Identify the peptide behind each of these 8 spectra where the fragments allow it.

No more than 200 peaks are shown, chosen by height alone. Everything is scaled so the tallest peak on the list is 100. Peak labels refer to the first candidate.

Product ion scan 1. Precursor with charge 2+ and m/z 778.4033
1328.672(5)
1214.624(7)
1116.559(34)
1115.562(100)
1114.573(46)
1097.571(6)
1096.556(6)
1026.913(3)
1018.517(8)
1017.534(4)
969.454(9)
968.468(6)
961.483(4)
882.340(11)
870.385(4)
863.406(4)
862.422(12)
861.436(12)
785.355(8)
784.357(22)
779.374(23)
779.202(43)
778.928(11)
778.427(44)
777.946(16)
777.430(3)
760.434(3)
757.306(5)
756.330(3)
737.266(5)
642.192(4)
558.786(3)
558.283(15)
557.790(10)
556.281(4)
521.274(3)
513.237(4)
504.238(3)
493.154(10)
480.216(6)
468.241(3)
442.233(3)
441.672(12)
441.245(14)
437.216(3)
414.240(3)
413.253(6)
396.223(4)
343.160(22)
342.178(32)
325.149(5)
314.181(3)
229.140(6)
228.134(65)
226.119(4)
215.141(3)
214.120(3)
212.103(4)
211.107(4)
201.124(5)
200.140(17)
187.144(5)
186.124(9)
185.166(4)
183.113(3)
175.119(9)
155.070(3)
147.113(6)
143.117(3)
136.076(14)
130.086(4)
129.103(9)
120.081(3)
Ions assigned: 147.113 [y1] | 862.422 [y8] | 961.483 [y9] | 1018.517 [y10] | 1115.562 [y11] | 558.283 [y11++] | 1214.624 [y12] | 1328.672 [y13] | 228.134 [b2] | 342.178 [b3] | 441.245 [b4] | 129.103 [y1-H2O] | 130.086 [y1-NH3] | 211.107 [b2-NH3] | 325.149 [b3-NH3] | 521.274 [b5-NH3] | 200.140 [a2] | 314.181 [a3] | 413.253 [a4] | 186.124 [NV-CO internal] | 214.120 [NV internal] | 229.140 [b2 isotope] | 558.786 [y11++ isotope] | 1116.559 [y11 isotope]
Proposed sequence: NLNVPGVGSDQ[Deamidated]DLVK (confidence 85%)
Chemical formula: C66H110N18O25
Calculated monoisotopic mass: 1554.7890 Da
Backbone bonds with an ion: 7 of 14

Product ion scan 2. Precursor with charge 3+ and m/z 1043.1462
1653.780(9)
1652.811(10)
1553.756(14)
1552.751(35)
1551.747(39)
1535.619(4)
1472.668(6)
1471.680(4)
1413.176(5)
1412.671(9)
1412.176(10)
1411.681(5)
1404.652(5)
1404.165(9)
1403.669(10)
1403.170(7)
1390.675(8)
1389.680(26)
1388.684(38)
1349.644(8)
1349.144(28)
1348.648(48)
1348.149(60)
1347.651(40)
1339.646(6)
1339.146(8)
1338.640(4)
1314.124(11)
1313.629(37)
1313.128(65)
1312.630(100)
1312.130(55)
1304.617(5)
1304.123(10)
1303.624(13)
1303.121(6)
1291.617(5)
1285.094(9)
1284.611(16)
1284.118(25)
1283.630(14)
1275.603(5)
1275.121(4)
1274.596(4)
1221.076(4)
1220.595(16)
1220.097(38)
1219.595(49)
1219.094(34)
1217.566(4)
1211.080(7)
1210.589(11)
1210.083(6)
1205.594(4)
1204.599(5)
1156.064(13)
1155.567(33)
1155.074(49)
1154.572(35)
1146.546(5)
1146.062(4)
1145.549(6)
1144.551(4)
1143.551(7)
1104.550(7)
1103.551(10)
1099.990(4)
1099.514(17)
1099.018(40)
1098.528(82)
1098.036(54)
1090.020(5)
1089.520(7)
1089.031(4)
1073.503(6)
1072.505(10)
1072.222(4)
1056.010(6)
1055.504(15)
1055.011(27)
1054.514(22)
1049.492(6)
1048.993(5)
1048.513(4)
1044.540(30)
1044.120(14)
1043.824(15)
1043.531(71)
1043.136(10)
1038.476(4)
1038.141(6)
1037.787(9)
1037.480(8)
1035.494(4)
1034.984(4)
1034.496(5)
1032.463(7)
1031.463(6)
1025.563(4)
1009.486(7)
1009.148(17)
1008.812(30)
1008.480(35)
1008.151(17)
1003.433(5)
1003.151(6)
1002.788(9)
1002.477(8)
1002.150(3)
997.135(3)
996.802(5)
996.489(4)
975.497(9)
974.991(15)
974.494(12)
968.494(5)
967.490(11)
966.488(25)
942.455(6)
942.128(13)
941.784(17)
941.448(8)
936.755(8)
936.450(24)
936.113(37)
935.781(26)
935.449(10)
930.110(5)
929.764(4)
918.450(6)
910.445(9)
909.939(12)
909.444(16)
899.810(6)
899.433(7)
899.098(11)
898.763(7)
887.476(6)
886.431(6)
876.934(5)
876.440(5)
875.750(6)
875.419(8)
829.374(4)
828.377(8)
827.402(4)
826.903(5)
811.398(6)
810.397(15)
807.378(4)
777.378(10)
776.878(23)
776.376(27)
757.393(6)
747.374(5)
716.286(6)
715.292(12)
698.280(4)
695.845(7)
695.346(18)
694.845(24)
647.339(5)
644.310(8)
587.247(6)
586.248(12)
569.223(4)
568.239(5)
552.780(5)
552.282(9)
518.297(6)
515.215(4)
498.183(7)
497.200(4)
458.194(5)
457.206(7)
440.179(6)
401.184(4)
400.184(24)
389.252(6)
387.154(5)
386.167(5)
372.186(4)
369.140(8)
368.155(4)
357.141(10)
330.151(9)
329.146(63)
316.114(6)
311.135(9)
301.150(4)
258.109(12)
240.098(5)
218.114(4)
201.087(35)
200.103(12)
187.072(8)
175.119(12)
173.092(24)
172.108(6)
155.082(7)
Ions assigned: no assignments
Proposed sequence: no reliable match

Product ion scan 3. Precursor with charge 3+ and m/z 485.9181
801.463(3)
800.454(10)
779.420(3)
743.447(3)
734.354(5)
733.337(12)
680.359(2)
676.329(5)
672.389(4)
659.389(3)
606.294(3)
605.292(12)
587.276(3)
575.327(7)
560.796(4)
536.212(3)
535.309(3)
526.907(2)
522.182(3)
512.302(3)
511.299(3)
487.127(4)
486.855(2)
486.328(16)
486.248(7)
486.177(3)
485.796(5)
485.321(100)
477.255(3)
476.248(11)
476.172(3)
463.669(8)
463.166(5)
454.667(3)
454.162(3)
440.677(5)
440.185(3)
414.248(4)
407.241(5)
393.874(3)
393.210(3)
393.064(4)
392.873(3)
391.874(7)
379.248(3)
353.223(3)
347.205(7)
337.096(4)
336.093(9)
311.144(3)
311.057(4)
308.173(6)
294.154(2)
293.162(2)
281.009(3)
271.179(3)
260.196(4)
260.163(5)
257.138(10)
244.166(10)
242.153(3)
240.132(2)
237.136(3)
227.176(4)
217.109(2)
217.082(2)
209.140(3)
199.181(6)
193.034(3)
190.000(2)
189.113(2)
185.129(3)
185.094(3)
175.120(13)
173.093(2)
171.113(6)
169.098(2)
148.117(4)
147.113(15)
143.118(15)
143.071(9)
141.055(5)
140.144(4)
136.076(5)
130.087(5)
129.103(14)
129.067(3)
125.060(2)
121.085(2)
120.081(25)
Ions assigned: 175.120 [y1] | 347.205 [y3] | 476.248 [y4] | 605.292 [y5] | 676.329 [y6] | 171.113 [b2] | 308.173 [b3] | 407.241 [b4] | 575.327 [b6] | 779.420 [b8] | 587.276 [y5-H2O] | 143.118 [a2] | 379.248 [a4] | 120.081 [Imm-F] | 121.085 [Imm-F isotope] | 477.255 [y4 isotope] | 606.294 [y5 isotope]
Proposed sequence: IGHVPAFGAEETAR with an M+1 precursor (confidence 99%)
Chemical formula: C64H99N19O20
Calculated monoisotopic mass: 1453.7314 Da
Backbone bonds with an ion: 9 of 13

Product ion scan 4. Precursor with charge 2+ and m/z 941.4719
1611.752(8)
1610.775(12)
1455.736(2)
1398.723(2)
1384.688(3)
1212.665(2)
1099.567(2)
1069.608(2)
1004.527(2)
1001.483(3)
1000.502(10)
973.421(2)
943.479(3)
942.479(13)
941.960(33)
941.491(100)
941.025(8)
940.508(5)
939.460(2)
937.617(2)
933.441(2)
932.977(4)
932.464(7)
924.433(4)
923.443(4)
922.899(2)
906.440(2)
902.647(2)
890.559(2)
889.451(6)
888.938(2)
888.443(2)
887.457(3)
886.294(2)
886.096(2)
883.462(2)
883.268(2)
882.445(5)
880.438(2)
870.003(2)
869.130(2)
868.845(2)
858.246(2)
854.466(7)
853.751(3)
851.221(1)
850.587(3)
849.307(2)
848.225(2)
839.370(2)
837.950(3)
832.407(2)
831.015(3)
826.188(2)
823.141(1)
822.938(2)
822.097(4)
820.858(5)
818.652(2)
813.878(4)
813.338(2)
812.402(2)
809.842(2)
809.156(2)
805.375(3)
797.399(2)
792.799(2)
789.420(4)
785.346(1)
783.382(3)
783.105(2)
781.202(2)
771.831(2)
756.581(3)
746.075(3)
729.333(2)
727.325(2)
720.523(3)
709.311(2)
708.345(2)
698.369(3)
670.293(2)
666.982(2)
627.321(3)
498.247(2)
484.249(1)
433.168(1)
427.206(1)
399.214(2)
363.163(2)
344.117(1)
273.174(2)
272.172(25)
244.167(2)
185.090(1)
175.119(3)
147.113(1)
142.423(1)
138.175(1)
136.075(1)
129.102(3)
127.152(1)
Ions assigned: 175.119 [y1] | 272.172 [y2] | 484.249 [y4] | 832.407 [y7] | 1000.502 [y9] | 1099.567 [y10] | 1212.665 [y11] | 1384.688 [y13] | 1455.736 [y14] | 427.206 [b4] | 498.247 [b5] | 670.293 [b7] | 783.382 [b8] | 882.445 [b9] | 1610.775 [b16] | 399.214 [a4] | 932.464 [prec-H2O++] | 932.977 [prec-NH3++] | 273.174 [y2 isotope]
Proposed sequence: FAAHAGDLVPAPGH[Carbamidomethyl]PDPR (confidence 70%)

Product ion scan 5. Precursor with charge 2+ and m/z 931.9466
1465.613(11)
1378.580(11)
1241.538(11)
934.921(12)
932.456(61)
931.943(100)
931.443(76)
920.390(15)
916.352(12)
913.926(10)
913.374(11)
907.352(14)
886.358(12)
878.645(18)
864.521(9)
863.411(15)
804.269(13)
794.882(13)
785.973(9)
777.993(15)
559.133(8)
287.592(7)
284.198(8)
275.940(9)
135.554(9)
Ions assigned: 920.390 [y9] | 1378.580 [y13] | 1465.613 [y14] | 284.198 [b3] | 931.443 [prec++] | 931.943 [prec++ isotope]
Proposed sequence: VALLSHSSFGSSDC[Carbamidomethyl]PAAR with an M+1 precursor (confidence 90%)
Chemical formula: C78H124N24O27S
Calculated monoisotopic mass: 1860.8788 Da
Backbone bonds with an ion: 4 of 17

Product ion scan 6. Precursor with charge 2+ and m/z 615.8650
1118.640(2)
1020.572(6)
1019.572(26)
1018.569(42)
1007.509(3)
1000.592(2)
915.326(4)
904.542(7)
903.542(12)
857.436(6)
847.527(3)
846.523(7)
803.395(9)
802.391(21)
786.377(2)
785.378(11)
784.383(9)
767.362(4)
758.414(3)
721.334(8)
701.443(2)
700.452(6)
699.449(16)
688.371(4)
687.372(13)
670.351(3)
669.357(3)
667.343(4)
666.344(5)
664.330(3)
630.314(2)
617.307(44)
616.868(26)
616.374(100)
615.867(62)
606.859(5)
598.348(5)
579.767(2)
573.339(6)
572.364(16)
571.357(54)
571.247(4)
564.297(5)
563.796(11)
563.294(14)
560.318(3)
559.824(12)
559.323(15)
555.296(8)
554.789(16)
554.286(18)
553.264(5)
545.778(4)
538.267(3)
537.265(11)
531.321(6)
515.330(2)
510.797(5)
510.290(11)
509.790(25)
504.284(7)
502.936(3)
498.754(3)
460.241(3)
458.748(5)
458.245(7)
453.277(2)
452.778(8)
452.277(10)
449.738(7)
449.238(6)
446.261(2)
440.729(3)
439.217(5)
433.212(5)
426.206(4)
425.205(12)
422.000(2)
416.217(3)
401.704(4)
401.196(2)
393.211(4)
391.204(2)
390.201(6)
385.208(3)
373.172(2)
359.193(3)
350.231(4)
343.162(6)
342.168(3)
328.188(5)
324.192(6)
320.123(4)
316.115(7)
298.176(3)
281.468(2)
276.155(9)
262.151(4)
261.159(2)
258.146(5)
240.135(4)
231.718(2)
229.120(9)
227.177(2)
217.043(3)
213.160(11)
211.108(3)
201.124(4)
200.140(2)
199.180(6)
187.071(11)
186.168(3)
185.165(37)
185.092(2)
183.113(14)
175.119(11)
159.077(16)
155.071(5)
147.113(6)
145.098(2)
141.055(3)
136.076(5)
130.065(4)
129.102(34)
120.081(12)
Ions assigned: 175.119 [y1] | 262.151 [y2] | 571.357 [y5] | 699.449 [y6] | 350.231 [y6++] | 846.523 [y7] | 903.542 [y8] | 452.277 [y8++] | 1018.569 [y9] | 509.790 [y9++] | 559.323 [y10++] | 213.160 [b2] | 328.188 [b3] | 385.208 [b4] | 185.165 [a2] | 606.859 [prec-H2O++] | 615.867 [prec++] | 320.123 [N[Deamidated]GF internal] | 120.081 [Imm-F] | 186.168 [a2 isotope] | 452.778 [y8++ isotope] | 453.277 [y8++ 2nd isotope] | 510.290 [y9++ isotope] | 510.797 [y9++ 2nd isotope] | 559.824 [y10++ isotope] | 572.364 [y5 isotope] | 700.452 [y6 isotope] | 847.527 [y7 isotope] | 904.542 [y8 isotope] | 1019.572 [y9 isotope] | 1020.572 [y9 2nd isotope]
Proposed sequence: LVN[Deamidated]GFKPLVSR (confidence 99%)
Chemical formula: C57H95N15O15
Calculated monoisotopic mass: 1229.7132 Da
Backbone bonds with an ion: 8 of 10

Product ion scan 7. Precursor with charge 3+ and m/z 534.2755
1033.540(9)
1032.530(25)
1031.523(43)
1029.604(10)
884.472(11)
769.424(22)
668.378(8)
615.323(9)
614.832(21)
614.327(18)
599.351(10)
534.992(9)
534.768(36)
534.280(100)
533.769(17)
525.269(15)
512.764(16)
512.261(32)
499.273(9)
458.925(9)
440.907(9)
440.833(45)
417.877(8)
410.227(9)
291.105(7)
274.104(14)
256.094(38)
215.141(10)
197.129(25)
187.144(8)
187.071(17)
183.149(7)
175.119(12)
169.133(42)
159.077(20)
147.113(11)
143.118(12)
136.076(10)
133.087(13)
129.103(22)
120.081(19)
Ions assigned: 175.119 [y1] | 668.378 [y6] | 769.424 [y7] | 884.472 [y8] | 1031.523 [y9] | 614.327 [y11++] | 187.071 [b2] | 274.104 [b3] | 256.094 [b3-H2O] | 159.077 [a2] | 120.081 [Imm-F] | 614.832 [y11++ isotope] | 1032.530 [y9 isotope] | 1033.540 [y9 2nd isotope]
Proposed sequence: DASVPVFDTTAIHAR with an M+1 precursor (confidence 99%)
Chemical formula: C70H110N20O23
Calculated monoisotopic mass: 1598.8053 Da
Backbone bonds with an ion: 8 of 14

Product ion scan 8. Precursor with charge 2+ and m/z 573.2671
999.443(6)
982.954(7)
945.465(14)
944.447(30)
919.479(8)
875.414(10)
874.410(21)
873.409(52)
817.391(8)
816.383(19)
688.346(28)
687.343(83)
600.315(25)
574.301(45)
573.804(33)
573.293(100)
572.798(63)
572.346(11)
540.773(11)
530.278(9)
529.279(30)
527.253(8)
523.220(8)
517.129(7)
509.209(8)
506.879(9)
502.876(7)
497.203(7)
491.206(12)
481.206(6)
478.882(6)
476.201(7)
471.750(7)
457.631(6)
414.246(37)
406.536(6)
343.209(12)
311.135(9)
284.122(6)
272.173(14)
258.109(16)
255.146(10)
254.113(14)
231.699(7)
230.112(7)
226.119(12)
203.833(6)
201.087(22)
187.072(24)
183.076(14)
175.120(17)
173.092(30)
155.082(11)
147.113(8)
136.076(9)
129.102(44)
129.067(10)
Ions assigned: 175.120 [y1] | 272.173 [y2] | 343.209 [y3] | 414.246 [y4] | 529.279 [y5] | 600.315 [y6] | 687.343 [y7] | 816.383 [y8] | 873.409 [y9] | 944.447 [y10] | 201.087 [b2] | 255.146 [y2-NH3] | 183.076 [b2-H2O] | 254.113 [b3-H2O] | 311.135 [b4-H2O] | 173.092 [a2] | 129.067 [AG internal] | 187.072 [GE internal] | 258.109 [AGE internal] | 530.278 [y5 isotope] | 688.346 [y7 isotope] | 817.391 [y8 isotope] | 874.410 [y9 isotope] | 875.414 [y9 2nd isotope]
Proposed sequence: EAAGESADAAPR with an M+1 precursor (confidence 99%)
Chemical formula: C45H73N15O20
Calculated monoisotopic mass: 1143.5156 Da
Backbone bonds with an ion: 10 of 11

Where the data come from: Enzyme used for proteolysis: trypsin. Instrument: LTQ Orbitrap Elite (fragmentation by HCD).